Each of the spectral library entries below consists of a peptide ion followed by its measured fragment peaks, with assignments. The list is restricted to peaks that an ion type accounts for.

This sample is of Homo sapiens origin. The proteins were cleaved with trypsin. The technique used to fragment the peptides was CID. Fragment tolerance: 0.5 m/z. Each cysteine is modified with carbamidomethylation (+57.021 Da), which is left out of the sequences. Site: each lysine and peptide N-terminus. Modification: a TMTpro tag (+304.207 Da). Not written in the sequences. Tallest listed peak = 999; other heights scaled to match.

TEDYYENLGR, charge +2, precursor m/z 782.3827
459.23 : 190 y4;
535.29 : 93 b2;
650.32 : 755 b3;
651.32 : 124 b3 iso1;
751.26 : 101 y6;
773.35 : 290 precursor-H2O++;
813.37 : 154 b4;
914.44 : 999 y7;
915.39 : 260 y7 iso1;
976.44 : 118 b5;
1029.46 : 165 y8;
1105.51 : 292 b6;
1158.47 : 135 y9;
1219.50 : 132 b7;
1332.54 : 114 b8;
1389.69 : 113 b9
How sure: secure

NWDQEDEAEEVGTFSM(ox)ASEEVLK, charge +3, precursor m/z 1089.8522
451.29 : 695 y1;
564.43 : 635 y2;
663.49 : 204 y3;
775.80 : 160 b10++;
792.50 : 221 y4;
825.33 : 137 b11++;
921.53 : 120 y5;
968.89 : 149 b14-H2O++;
977.39 : 105 b5;
1008.56 : 200 y6;
1079.57 : 111 y7;
1221.51 : 190 b7;
1292.57 : 203 b8;
1313.72 : 281 y9;
1314.64 : 144 y9 iso1;
1352.94 : 100 b21++;
1409.53 : 203 b22++;
1421.61 : 245 b9;
1550.65 : 276 b10;
1618.81 : 131 y12;
1649.71 : 999 b11;
1650.71 : 529 b11 iso1;
1807.78 : 136 b13;
1954.81 : 323 b14;
1955.78 : 201 b14 iso1
How sure: secure